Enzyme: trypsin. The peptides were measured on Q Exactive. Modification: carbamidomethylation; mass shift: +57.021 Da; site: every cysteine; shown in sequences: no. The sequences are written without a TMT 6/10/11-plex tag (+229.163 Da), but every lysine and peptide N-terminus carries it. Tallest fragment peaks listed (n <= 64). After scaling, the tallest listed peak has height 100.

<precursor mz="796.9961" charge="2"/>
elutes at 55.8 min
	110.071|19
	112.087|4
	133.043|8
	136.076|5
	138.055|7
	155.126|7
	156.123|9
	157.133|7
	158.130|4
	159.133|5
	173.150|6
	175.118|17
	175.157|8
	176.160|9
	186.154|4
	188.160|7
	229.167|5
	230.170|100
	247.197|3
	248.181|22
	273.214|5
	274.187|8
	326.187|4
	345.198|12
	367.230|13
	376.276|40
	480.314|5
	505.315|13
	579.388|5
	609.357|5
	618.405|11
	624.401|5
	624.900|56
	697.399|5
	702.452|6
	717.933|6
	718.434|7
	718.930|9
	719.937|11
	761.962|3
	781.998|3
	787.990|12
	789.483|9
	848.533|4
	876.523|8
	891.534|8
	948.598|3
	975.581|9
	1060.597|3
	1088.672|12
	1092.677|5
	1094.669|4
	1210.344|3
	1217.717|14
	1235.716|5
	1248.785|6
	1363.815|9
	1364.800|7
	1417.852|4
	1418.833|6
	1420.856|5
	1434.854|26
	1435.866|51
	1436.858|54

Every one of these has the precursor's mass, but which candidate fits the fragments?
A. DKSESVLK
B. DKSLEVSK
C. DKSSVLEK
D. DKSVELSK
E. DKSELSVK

Final answer: C, DKSSVLEK. Matched fragment ions of the b and y series: 9 for A, 9 for B, 14 for C, 9 for D and 9 for E.

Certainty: firm, 99%
Matched peaks: 376.28 y1; 505.32 y2; 618.41 y3; 891.53 y6; 1248.79 y7; 624.90 y7++; 345.20 b1; 702.45 b2; 789.48 b3; 876.52 b4; 975.58 b5; 1088.67 b6; 1217.72 b7; 609.36 b7++; 787.99 parent-H2O++; 230.17 tag ion